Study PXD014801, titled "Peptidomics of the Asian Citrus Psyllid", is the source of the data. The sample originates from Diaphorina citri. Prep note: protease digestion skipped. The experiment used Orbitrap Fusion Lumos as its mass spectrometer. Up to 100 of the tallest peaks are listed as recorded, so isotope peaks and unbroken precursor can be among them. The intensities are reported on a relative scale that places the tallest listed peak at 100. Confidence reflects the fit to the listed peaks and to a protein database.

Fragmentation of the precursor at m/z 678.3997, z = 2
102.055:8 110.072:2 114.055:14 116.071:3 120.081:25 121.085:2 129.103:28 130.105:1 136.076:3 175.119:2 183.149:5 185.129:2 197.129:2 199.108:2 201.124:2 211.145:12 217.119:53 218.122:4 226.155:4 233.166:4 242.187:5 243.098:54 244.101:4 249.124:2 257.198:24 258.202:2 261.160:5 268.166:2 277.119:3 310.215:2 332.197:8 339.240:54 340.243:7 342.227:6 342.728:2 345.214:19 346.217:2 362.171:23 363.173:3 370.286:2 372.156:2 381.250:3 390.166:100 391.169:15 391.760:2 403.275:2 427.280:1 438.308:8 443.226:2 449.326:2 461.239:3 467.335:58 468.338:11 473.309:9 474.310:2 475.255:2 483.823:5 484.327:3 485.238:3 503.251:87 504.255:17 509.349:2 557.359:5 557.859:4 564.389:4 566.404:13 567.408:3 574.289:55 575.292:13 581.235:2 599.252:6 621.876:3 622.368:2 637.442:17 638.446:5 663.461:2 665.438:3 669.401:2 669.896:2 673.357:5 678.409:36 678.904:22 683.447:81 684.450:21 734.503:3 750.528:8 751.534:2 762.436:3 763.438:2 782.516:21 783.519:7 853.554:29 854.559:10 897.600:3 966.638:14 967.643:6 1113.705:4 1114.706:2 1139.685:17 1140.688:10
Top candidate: (ac)-AEFLAVPLKKPT
P(correct): 0.99
PTMs: acetylation on the N-terminus | Theoretical neutral mass: 1354.7860 Da | Cleavages seen: 9 of 11 | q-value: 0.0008 | Observed mass: 1354.785 Da
Annotation: 102.055 y1-H2O, 114.055 b1, 120.081 immonium F, 121.085 immonium F M+1, 183.149 int PL-CO, 185.129 int LA, 197.129 int VP, 199.108 y2-H2O, 211.145 int PL, 217.119 y2, 218.122 y2 M+1, 226.155 int KP, 233.166 int FL-CO, 242.187 int LK, 243.098 b2, 244.101 b2 M+1, 249.124 int EF-CO, 257.198 int KK, 258.202 int KK M+1, 261.160 int FL, 268.166 int AVP, 277.119 int EF, 310.215 int VPL, 332.197 int FLA, 339.240 int PLK, 340.243 int PLK M+1, 342.227 y6^2, 342.728 y6^2 M+1, 345.214 y3, 346.217 y3 M+1, 362.171 a3, 363.173 a3 M+1, 372.156 b3-H2O, 381.250 int LAVP, 390.166 b3, 391.169 b3 M+1, 391.760 y7^2, 427.280 y8^2, 438.308 int VPLK, 461.239 int EFLA, 467.335 int PLKK, 468.338 int PLKK M+1, 473.309 y4, 474.310 y4 M+1, 475.255 a4, 483.823 y9^2, 484.327 y9^2 M+1, 485.238 b4-H2O, 503.251 b4, 504.255 b4 M+1, 557.359 y10^2, 557.859 y10^2 M+1, 564.389 int PLKKP, 574.289 b5, 575.292 b5 M+1, 621.876 y11^2, 665.438 y6-H2O, 669.401 parent-H2O^2, 673.357 b6, 683.447 y6, 684.450 y6 M+1, 782.516 y7, 783.519 y7 M+1, 853.554 y8, 854.559 y8 M+1, 966.638 y9, 967.643 y9 M+1, 1113.705 y10, 1114.706 y10 M+1, 1139.685 b10, 1140.688 b10 M+1